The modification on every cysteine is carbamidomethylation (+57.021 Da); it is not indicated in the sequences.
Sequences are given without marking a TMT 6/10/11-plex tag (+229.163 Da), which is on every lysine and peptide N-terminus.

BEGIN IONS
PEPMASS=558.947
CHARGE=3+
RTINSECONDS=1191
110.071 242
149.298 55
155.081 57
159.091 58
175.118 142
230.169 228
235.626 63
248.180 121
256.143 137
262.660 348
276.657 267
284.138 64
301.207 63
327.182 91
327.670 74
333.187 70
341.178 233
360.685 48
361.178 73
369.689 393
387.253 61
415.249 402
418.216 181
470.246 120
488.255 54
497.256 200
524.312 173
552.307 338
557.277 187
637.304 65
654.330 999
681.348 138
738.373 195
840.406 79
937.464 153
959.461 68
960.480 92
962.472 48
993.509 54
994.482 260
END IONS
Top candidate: ANHEGPWPSHGTR
Est. probability: 0.99
PTMs: only the fixed ones | Molecular formula: C70[13C]4H108N23[15N]O21 | Matched intensity: 83% | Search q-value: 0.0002 | Source protein: AT-rich interactive domain-containing protein 1A (Arid1a, A2BH40) | Position in protein: 1540-1552 | Precursor neutral mass: 1673.819 Da
Interpreted peaks: 110.071 [immonium H]; 155.081 [int. GP]; 159.091 [immonium W]; 175.118 [y1]; 230.169 [tag ion]; 235.626 [y4++]; 256.143 [int. PW-CO]; 276.657 [b3++]; 284.138 [int. PW]; 301.207 [b1]; 327.670 [y6++]; 333.187 [y3]; 341.178 [b4++]; 360.685 [b5-H2O++]; 361.178 [b5-NH3++]; 369.689 [b5++]; 387.253 [a2]; 415.249 [b2]; 418.216 [b6++]; 470.246 [y4]; 524.312 [a3]; 552.307 [b3]; 557.277 [y5]; 637.304 [y6-NH3]; 654.330 [y6]; 681.348 [b4]; 738.373 [b5]; 840.406 [y7]; 937.464 [y8]; 994.482 [y9]

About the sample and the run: Species listed for the study: Homo sapiens and Mus musculus. Experimental condition: method: TMT isobaric labelling, high pH reversed-phase fractionation, nanoLC-MS/MS DDA; fraction: fraction 7. Proteolysis was carried out with trypsin. Fragmentation was done with HCD.